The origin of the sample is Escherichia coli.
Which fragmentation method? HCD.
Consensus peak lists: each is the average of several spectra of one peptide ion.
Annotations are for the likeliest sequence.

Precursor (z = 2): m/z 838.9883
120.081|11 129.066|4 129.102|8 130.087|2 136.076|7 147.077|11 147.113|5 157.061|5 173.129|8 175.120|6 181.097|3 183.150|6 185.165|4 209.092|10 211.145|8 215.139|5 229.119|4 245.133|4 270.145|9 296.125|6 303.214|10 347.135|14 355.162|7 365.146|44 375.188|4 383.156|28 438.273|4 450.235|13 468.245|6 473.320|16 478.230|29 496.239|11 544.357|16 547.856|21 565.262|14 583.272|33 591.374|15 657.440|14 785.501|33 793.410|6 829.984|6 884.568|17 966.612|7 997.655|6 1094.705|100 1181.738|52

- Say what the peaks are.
  147.11 = y(1), 303.21 = y(2), 473.32 = y(4), 544.36 = y(5), 657.44 = y(6), 785.50 = y(7), 884.57 = y(8), 997.66 = y(9), 1094.71 = y(10), 547.86 = y(10)++, 1181.74 = y(11), 591.37 = y(11)++, 209.09 = b(2), 296.13 = b(3), 383.16 = b(4), 496.24 = b(5), 583.27 = b(6), 793.41 = b(8), 129.10 = y(1)-H2O, 130.09 = y(1)-NH3, 365.15 = b(4)-H2O, 478.23 = b(5)-H2O, 565.26 = b(6)-H2O, 181.10 = a(2), 355.16 = a(4), 468.25 = a(5), 829.98 = prec-H2O++, 129.07 = internal AG, 183.15 = internal PL-CO, 211.15 = internal PL, 375.19 = internal SSLS, 438.27 = internal PLVQ

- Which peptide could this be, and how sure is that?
  Q[Gln->pyro-Glu]PSSLSPLVQLAGIRK [0.99]

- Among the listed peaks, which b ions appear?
  b2, b3, b4, b5, b6 and b8.

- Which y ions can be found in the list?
  y1, y2, y4, y5, y6, y7, y8, y9, y10 and y11.

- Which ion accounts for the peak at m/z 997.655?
  You are looking at y(9) at m/z 997.655, which corresponds to the last 9 residues (LVQLAGIRK), charge 1+.